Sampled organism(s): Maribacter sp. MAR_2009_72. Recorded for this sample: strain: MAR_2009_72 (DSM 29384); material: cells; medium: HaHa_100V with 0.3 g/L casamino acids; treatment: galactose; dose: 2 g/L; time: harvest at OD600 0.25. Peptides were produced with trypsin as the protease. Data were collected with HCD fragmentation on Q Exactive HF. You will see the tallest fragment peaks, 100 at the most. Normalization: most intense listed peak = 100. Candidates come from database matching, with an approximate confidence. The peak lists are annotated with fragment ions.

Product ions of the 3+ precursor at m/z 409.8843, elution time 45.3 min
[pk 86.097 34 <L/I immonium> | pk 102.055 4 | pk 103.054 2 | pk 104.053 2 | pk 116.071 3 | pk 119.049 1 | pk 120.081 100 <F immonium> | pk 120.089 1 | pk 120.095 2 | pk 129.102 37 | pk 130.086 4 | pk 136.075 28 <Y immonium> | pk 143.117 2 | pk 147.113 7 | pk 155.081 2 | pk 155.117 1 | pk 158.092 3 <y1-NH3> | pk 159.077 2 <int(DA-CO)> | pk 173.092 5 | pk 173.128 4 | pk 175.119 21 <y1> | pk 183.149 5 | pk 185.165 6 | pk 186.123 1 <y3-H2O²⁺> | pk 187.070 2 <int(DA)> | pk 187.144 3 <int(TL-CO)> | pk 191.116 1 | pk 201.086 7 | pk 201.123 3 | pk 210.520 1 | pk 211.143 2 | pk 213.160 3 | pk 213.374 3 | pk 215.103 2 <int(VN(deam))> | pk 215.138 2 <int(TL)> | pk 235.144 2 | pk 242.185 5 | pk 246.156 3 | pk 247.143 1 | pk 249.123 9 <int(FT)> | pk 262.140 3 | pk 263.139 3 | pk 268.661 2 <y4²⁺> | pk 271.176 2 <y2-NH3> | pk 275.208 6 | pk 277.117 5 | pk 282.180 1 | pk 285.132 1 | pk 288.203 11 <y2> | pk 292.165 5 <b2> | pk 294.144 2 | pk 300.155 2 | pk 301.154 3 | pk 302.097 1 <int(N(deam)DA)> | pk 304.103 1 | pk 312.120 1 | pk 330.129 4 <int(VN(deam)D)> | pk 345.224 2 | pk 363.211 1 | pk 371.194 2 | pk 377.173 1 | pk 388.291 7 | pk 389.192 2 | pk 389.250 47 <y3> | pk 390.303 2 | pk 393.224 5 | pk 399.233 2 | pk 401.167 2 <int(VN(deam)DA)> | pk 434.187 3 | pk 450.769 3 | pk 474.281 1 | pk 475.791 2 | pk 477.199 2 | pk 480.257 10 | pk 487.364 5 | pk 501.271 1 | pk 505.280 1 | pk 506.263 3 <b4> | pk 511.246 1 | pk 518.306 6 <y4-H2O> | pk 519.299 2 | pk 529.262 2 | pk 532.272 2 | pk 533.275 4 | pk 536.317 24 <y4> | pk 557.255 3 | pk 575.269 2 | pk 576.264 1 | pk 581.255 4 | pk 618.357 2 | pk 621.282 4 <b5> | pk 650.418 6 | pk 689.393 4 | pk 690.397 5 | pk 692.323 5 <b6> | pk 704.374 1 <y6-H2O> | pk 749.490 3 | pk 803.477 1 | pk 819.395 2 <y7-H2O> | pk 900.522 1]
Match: YKVN(deam)DAFTLR - 95%
Modified residues: deamidation on N4 | Molecular formula: C56H86N14O17 | Calculated monoisotopic mass: 1226.6295 Da | Error: +1.2 ppm | Share of listed intensity explained: 57% | Backbone bonds with an ion: 7 of 9 | Stretches of unproven order: Y1-K2, V3-N4